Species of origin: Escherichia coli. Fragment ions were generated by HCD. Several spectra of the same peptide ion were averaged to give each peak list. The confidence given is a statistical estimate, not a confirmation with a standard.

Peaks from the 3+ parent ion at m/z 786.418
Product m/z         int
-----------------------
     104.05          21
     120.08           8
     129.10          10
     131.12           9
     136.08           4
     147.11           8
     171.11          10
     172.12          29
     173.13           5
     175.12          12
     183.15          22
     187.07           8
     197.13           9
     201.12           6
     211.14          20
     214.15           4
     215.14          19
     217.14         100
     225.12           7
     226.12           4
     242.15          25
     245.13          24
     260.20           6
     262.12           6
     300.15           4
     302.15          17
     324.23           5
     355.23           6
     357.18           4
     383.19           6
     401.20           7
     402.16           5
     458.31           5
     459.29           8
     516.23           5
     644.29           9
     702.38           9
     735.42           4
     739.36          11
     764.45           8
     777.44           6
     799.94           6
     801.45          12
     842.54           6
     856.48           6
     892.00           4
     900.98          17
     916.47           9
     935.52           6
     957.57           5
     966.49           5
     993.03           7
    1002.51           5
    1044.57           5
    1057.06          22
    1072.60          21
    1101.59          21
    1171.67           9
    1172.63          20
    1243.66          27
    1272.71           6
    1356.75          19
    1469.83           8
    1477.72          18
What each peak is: 104.05: imm(M), 129.10: y1-H2O, 147.11: y1, 171.11: internal-LG, 187.07: internal-AD, 217.14: a2, 242.15: internal-LGA, 245.13: b2, 260.20: y2, 302.15: b3, 357.18: internal-LGAD, 401.20: internal-SALE, 459.29: y4, 702.38: y7, 735.42: y15²⁺, 799.94: y16²⁺, 801.45: y8, 856.48: y17²⁺, 892.00: y18²⁺, 916.47: y9, 935.52: y19²⁺, 993.03: y20²⁺, 1044.57: y10, 1057.06: y22²⁺, 1101.59: y11, 1172.63: y12, 1243.66: y13, 1356.75: y14, 1469.83: y15
Candidates, best first:
1. MLGADSALEIIAAGKDVGADQALK [0.99]
Mods: none
Chemical formula: C101H173N27O35S
Bonds covered: 19 of 23
Source protein: Fatty acid oxidation complex subunit alpha (fadB, P21177)
Residues: 157-180
Order taken from the database: M1-L2, G18-D20, Q21-A22